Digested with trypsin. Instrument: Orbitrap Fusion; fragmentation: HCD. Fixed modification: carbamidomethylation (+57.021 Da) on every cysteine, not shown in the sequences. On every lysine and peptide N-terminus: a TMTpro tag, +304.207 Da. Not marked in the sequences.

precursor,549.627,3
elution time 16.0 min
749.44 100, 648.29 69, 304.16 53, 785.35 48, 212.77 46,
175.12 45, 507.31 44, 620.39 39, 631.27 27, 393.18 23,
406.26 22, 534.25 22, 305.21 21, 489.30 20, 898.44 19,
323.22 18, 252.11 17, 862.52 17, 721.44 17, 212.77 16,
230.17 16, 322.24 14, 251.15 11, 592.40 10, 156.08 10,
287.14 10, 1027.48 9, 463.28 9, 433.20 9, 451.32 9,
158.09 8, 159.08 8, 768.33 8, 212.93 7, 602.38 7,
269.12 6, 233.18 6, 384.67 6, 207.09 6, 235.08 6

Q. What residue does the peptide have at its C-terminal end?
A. It is arginine (R).

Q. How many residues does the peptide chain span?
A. It has 11 residues.

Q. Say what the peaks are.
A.
| m/z | ion |
|---|---|
| 175.12 | y1 +R |
| 304.16 | y2 +E |
| 433.20 | y3 +E |
| 534.25 | y4 +T |
| 648.29 | y5 +N |
| 785.35 | y6 +H |
| 393.18 | y6++ |
| 898.44 | y7 +I |
| 1027.48 | y8 +E |
| 406.26 | b1 +T |
| 507.31 | b2 +T |
| 620.39 | b3 +L |
| 749.44 | b4 +E |
| 862.52 | b5 +I |
| 158.09 | y1-NH3 |
| 287.14 | y2-NH3 |
| 631.27 | y5-NH3 |
| 768.33 | y6-NH3 |
| 384.67 | y6-NH3++ |
| 489.30 | b2-H2O |
| 602.38 | b3-H2O |
| 592.40 | a3 |
| 721.44 | a4 |
| 251.15 | internal IH |
| 252.11 | internal HN |
| 305.21 | intact tag |

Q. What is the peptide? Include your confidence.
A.
1. TTLEIHNTEER (high, 99%)

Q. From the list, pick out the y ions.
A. y1, y2, y3, y4, y5, y6, y7 and y8.

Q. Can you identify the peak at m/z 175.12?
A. The identity of the m/z 175.12 peak is y1: the last residue (R), charge 1+.